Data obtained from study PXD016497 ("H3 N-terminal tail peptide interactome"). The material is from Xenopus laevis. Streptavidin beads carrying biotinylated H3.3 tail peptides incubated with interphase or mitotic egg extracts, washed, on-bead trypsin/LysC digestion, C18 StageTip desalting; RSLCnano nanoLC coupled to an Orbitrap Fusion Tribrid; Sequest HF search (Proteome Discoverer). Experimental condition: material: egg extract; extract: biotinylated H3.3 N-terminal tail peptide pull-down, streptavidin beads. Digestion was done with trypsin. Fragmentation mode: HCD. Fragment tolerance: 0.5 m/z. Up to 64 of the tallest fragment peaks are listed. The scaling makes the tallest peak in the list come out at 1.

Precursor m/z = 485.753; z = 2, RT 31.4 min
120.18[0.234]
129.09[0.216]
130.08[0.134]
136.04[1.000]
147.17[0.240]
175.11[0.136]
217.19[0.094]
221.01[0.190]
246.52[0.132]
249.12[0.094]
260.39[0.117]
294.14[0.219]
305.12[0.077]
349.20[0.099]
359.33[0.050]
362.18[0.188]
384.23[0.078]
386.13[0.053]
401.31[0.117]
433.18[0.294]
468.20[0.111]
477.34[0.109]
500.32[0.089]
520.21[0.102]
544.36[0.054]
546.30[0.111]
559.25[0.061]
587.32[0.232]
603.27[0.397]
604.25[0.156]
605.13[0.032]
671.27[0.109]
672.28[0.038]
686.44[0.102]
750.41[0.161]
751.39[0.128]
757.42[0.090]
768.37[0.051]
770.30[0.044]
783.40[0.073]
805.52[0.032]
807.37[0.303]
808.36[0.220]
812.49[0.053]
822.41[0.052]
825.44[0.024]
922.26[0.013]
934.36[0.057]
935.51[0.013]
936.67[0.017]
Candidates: {"YGFGIAGSAK": 0.99}
Mods: none | Elemental formula: C45H67N11O13 | Theoretical neutral mass: 969.4920 Da | Share of listed intensity explained: 41% | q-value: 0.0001 | Residues whose order the peaks leave open: S8-A9
Interpreted peaks:
mz,ion
120.18,F immonium
129.09,y1-H2O
147.17,y1
217.19,y5^2
221.01,b2
305.12,y3
362.18,y4
433.18,y5
520.21,b5-H2O
546.30,y6
603.27,y7
604.25,y7 13C
750.41,y8
807.37,y9